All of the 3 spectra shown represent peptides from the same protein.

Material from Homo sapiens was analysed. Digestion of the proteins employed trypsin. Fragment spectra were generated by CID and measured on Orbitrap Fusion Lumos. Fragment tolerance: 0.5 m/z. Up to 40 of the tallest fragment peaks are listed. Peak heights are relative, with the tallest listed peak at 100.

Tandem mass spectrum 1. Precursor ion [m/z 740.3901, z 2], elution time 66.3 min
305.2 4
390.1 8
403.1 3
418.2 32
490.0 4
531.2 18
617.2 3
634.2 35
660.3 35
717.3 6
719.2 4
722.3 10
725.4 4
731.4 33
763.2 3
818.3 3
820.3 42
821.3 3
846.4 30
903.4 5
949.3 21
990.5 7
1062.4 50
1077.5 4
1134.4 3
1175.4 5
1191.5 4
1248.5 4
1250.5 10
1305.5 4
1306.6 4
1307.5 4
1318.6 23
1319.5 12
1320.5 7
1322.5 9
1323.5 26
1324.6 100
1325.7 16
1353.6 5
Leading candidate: (+304.21)-LLEGEGSSGGGGR (secure, 99%)
Labelled peaks: {"390.1": "a1", "403.1": "y5", "418.2": "b1", "490.0": "y6", "531.2": "b2", "617.2": "y8-NH3", "634.2": "y8", "660.3": "b3", "717.3": "b4", "731.4": "prec-H2O^2", "763.2": "y9", "818.3": "a5", "820.3": "y10", "821.3": "y10+i", "846.4": "b5", "903.4": "b6", "949.3": "y11", "990.5": "b7", "1062.4": "y12", "1077.5": "b8", "1134.4": "b9", "1191.5": "b10", "1248.5": "b11", "1305.5": "b12", "1306.6": "b12+i"}

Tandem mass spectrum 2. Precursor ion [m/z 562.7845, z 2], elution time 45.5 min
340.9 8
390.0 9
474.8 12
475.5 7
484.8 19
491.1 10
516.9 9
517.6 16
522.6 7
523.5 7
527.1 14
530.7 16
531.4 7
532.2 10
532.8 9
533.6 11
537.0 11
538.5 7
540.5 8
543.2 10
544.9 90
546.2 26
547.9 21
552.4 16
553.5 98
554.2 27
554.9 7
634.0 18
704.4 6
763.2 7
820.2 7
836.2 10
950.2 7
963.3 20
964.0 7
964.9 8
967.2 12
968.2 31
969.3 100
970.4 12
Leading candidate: (+304.21)-GEGSSGGGGR (secure, 99%)
Labelled peaks: {"491.1": "b2", "547.9": "b3", "553.5": "prec-H2O^2", "634.0": "y8", "763.2": "y9", "836.2": "b7", "950.2": "b9"}

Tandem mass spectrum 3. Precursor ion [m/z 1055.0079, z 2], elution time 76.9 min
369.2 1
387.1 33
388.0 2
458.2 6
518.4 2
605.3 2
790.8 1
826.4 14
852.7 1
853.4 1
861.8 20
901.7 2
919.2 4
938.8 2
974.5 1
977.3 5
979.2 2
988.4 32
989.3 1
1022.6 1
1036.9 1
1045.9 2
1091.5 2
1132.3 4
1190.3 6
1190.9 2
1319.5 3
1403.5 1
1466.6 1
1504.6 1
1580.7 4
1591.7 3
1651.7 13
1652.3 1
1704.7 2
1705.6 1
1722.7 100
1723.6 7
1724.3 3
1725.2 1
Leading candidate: (+304.21)-NVSTGDVNVEM(+15.99)NAAPGVD (secure, 99%)
Labelled peaks: {"387.1": "y4", "388.0": "y4+i", "458.2": "y5", "518.4": "b2", "919.2": "y9", "977.3": "b7", "1045.9": "prec-H2O^2", "1132.3": "y11", "1319.5": "b10", "1580.7": "b12", "1591.7": "y16", "1651.7": "b13", "1704.7": "b14-H2O", "1705.6": "b14-H2O+i", "1722.7": "b14", "1723.6": "b14+i"}

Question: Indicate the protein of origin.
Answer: Keratin, type I cytoskeletal 10 (KRT10, P13645).

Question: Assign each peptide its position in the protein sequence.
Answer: NVSTGDVNVEMNAAPGVD (296-313), LLEGEGSSGGGGR (452-464), GEGSSGGGGR (455-464).

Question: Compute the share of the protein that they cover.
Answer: 5% coverage, from 31 of 584 residues.